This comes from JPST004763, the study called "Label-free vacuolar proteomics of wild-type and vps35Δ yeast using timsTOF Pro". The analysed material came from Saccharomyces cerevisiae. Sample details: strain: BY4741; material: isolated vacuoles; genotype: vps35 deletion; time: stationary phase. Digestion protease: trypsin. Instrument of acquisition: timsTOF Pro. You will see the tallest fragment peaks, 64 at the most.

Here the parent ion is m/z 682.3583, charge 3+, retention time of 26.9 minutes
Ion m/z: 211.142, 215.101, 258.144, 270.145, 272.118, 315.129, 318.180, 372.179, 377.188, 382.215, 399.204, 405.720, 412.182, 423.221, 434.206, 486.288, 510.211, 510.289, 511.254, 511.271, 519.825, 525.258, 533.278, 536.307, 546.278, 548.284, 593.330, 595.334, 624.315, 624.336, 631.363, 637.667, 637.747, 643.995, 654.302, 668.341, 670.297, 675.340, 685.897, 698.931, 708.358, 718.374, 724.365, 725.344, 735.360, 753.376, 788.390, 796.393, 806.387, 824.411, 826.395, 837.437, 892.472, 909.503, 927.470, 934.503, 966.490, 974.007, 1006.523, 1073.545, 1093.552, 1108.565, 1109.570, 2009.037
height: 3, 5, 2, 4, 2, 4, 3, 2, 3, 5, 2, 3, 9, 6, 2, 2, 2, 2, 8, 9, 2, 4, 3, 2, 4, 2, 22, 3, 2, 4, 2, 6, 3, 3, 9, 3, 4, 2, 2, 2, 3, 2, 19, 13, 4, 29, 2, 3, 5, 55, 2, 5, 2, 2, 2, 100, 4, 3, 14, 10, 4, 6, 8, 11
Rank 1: VPANEIEAISSPLMGIFEK
Est. probability: 99%
Precursor mass error: -1.0 ppm | Cleavages seen: 11 of 18 | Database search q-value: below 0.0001 | Species: Saccharomyces cerevisiae
Labelled peaks: 423.22 y(3), 536.31 y(4), 593.33 y(5), 724.37 y(6), 934.50 y(8), 511.27 y(9)(2+), 1108.57 y(10), 511.25 b(5), 624.34 b(6), 753.38 b(7), 824.41 b(8), 258.14 y(2)-18, 546.28 y(10)-17(2+), 735.36 b(7)-18, 1006.52 b(10)-18, 1093.55 b(11)-18, 211.14 int. PL, 315.13 int. ANE, 318.18 int. GIF, 399.20 int. PLMG, 412.18 int. PANE, 654.30 int. PANEIE, 1109.57 y(10)+i